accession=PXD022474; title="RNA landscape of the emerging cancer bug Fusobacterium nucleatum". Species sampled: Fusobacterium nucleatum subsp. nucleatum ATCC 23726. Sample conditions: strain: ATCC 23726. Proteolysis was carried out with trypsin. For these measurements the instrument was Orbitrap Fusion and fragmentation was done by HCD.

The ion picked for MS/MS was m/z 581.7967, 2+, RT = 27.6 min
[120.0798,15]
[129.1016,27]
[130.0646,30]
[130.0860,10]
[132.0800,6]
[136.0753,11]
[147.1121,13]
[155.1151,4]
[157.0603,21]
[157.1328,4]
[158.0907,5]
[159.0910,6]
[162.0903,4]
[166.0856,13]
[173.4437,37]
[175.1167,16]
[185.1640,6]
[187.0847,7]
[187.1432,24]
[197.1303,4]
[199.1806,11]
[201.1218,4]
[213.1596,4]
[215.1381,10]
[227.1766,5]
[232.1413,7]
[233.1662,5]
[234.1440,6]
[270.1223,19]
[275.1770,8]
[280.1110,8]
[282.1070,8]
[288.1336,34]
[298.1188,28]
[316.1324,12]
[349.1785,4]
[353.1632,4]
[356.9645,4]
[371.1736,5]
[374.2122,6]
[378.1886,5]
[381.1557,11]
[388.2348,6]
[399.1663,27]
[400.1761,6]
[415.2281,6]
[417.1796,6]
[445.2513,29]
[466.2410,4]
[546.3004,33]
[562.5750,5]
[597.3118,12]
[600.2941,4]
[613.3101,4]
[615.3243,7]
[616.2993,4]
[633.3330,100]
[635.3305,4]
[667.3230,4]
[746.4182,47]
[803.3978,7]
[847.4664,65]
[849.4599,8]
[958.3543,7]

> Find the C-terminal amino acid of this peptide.
Arginine, i.e. R.

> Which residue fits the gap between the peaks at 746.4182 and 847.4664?
Peak-to-peak difference 101.0482; matches threonine (T), residue mass 101.0477.

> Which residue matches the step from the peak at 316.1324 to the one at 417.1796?
Spacing 101.0472 -> threonine (T), residue mass 101.0477.

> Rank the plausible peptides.
EWTLSTGGVGR
Posterior probability: 99%

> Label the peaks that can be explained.
158.09 y1-NH3
159.09 imm W
175.12 y1
187.14 int TL-CO
197.13 int TL-H2O
215.14 int TL
232.14 y2
288.13 a2
298.12 b2-H2O
316.13 b2
388.23 y4
399.17 b3-H2O
415.23 y9-H2O++
417.18 b3
445.25 y5
546.30 y6
615.32 y7-H2O
616.30 y7-NH3
633.33 y7
746.42 y8
847.47 y9

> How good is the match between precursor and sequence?
Against the calculated m/z of 581.7962, the error is +0.9 ppm.

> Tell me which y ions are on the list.
y1, y2, y4, y5, y6, y7, y8 and y9.

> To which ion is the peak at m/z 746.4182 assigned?
m/z: 746.4182 | Ion: y8 | Description: the last 8 residues (LSTGGVGR), charge 1+